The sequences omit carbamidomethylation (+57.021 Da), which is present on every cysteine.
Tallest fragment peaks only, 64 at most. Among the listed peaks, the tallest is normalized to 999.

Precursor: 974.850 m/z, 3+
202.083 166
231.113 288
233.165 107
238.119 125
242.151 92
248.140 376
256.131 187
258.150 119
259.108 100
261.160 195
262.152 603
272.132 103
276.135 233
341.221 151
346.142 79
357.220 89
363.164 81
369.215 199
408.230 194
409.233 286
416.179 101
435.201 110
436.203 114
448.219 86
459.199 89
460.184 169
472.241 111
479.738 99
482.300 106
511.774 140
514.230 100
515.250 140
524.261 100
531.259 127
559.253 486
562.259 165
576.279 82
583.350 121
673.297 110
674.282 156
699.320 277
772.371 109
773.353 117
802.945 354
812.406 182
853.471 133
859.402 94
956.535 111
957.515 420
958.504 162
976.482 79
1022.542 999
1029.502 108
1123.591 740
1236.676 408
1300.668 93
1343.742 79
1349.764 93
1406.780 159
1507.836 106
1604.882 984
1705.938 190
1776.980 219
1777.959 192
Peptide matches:
1. QFSNVDVSVAVATPTGLITPILHNADSR, confident
Modified residues: none
Chemical formula: C128H208N36O42
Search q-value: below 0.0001
Neutral mass: 2921.528 Da
Residues the ladder does not order: Q1-F2, N4-V5, D6-V9, A10-V11, P20-I21, A25-D26, S27-R28
Ion assignments:
202.083 166 internal SN
231.113 288 unknown
233.165 107 unknown
238.119 125 internal PTG-H2O
242.151 92 internal AVA
248.140 376 a2
256.131 187 internal PTG
258.150 119 unknown
259.108 100 b2-NH3
261.160 195 unknown
262.152 603 y2
272.132 103 unknown
276.135 233 b2
341.221 151 internal VAVA
346.142 79 b3-NH3
357.220 89 unknown
363.164 81 b3
369.215 199 internal VATP
408.230 194 unknown
409.233 286 unknown
416.179 101 internal SNVD
435.201 110 unknown
436.203 114 unknown
448.219 86 y4
459.199 89 b4-H2O
460.184 169 b4-NH3
472.241 111 unknown
479.738 99 unknown
482.300 106 internal PTGLI
511.774 140 y9^2+
514.230 100 unknown
515.250 140 unknown
524.261 100 unknown
531.259 127 unknown
559.253 486 b5-NH3
562.259 165 y5
576.279 82 b5
583.350 121 internal PTGLIT
673.297 110 b6-H2O
674.282 156 b6-NH3
699.320 277 y6
772.371 109 b7-H2O
773.353 117 b7-NH3
802.945 354 y15^2+
812.406 182 y7
853.471 133 y16^2+
859.402 94 b8-H2O
956.535 111 unknown
957.515 420 unknown
958.504 162 unknown
976.482 79 b9
1022.542 999 y9
1029.502 108 b10-H2O
1123.591 740 y10
1236.676 408 y11
1300.668 93 b13-H2O
1343.742 79 unknown
1349.764 93 y12
1406.780 159 y13
1507.836 106 y14
1604.882 984 y15
1705.938 190 y16
1776.980 219 y17
1777.959 192 unknown

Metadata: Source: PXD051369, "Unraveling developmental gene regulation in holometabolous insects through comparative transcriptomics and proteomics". The specimen is from Bombyx mori. Sample details: material: whole animal; time: pupa, day 3 post-pupation; stage: pupa. Protein digestion was performed with trypsin. Mass spectrometer: Orbitrap Exploris 480. Fragmentation method: HCD.